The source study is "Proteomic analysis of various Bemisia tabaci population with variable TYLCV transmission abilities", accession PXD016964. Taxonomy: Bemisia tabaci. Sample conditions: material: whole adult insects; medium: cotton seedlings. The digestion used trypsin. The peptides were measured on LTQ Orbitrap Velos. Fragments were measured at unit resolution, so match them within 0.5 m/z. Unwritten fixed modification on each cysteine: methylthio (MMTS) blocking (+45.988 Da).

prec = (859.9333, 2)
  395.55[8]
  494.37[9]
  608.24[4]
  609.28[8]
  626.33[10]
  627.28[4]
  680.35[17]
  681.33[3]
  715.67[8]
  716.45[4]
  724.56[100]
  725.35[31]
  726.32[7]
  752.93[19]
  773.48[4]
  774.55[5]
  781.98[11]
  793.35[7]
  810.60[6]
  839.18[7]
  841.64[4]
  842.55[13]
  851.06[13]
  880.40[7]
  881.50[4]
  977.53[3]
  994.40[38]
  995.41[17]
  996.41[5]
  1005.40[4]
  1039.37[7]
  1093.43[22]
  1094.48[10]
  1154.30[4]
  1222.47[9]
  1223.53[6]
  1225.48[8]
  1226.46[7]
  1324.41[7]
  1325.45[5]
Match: VGDPQEVNSIADVFTK (near certain)
Modifications: none | Share of listed intensity explained: 73% | Backbone bonds with an ion: 12 of 15 | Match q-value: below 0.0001 | Order not fixed by the main ion series: P4-Q5, F14-K16
Peak annotations: 494.37 = y4 | 608.24 = b6-H2O | 609.28 = y5 | 626.33 = b6 | 627.28 = b6 iso1 | 680.35 = y6 | 681.33 = y6 iso1 | 724.56 = y13++ | 781.98 = y14++ | 793.35 = y7 | 810.60 = y15++ | 839.18 = b8 | 851.06 = parent-H2O++ | 880.40 = y8 | 881.50 = y8 iso1 | 977.53 = y9-NH3 | 994.40 = y9 | 995.41 = y9 iso1 | 1039.37 = b10 | 1093.43 = y10 or b11-NH3 | 1222.47 = y11 | 1223.53 = y11 iso1 | 1225.48 = b12 | 1226.46 = b12 iso1 | 1324.41 = b13 | 1325.45 = b13 iso1